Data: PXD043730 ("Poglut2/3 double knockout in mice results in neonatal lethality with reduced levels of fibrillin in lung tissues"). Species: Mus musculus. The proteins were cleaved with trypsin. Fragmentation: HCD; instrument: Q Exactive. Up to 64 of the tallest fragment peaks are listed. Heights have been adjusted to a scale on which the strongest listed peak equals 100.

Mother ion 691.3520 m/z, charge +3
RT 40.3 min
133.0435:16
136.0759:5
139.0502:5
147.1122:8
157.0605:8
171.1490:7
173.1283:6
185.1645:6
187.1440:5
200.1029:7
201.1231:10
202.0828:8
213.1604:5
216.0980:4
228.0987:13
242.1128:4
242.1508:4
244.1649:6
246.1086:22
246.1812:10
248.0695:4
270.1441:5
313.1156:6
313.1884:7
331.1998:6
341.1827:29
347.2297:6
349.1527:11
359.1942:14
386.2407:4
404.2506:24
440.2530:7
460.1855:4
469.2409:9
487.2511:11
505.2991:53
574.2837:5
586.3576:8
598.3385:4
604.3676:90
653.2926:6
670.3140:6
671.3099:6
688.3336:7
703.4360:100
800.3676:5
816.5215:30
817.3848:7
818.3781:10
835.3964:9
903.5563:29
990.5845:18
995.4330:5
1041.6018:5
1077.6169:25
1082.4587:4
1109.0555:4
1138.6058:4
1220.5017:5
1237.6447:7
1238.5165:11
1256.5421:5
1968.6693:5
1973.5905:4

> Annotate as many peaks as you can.
133.0435: Imm-C(cam)
147.1122: y1
173.1283: SL-CO internal
185.1645: LV-CO internal
201.1231: SL internal
202.0828: SN internal
213.1604: LV internal
216.0980: QS internal
228.0987: b3-H2O
242.1508: LQ internal
246.1086: b3
246.1812: y2
248.0695: C(+57.02)S internal
331.1998: a4
341.1827: b4-H2O
347.2297: y3
349.1527: SNF internal
359.1942: b4
386.2407: y4-H2O
404.2506: y4
469.2409: b5-H2O
487.2511: b5
505.2991: y5
574.2837: b6
586.3576: y6-H2O
604.3676: y6
670.3140: b7-H2O
688.3336: b7
703.4360: y7
816.5215: y8
817.3848: b8-H2O
835.3964: b8
903.5563: y9
990.5845: y10
995.4330: b9
1077.6169: y11
1082.4587: b10
1237.6447: y12
1238.5165: b12-H2O

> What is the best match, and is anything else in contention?
SGTLQSNFC(+57.02)SSSLVVTGTVK
Probability correct: 99%

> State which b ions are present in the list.
b3, b4, b5, b6, b7, b8, b9 and b10.

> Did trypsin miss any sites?
None were missed.

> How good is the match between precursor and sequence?
The deviation from the calculated m/z of 691.3491 is +4.1 ppm.

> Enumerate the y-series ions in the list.
y1, y2, y3, y4, y5, y6, y7, y8, y9, y10, y11 and y12.